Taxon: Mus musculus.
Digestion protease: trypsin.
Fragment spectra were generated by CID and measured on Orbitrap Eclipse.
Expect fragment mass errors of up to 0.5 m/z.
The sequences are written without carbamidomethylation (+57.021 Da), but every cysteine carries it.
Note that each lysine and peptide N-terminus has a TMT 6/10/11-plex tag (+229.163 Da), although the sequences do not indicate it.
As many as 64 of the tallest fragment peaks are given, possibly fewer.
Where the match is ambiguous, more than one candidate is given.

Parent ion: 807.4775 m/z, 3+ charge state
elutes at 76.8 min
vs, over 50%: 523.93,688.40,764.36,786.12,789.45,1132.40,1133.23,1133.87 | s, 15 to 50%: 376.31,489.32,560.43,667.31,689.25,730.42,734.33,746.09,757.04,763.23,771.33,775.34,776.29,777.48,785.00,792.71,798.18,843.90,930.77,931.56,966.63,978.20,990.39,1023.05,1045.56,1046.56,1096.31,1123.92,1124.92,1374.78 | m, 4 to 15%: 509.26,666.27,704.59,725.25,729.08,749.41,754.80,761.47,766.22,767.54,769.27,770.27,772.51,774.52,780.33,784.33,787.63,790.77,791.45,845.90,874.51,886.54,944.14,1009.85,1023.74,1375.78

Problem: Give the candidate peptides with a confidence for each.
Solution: TASQLLSDLTDKEALK
Match confidence: 0.99

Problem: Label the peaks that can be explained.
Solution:
y1	376.31
y2 or b3	489.32
y3	560.43
b5	730.42
y9²⁺	746.09
y10²⁺	789.45
y11²⁺	845.90
b7 or b13²⁺	930.77
y13²⁺ or b14²⁺	966.63
b15²⁺	1023.05
b8 or y15²⁺	1045.56
b11	1374.78

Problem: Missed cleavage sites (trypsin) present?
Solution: Count: 1. Location: after K12.

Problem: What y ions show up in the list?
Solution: y1, y3, y9, y10 and y11.

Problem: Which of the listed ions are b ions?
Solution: b5, b11 and b15.

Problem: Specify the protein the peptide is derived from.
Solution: DNA repair protein RAD50 (Rad50, P70388), residues 410 to 425.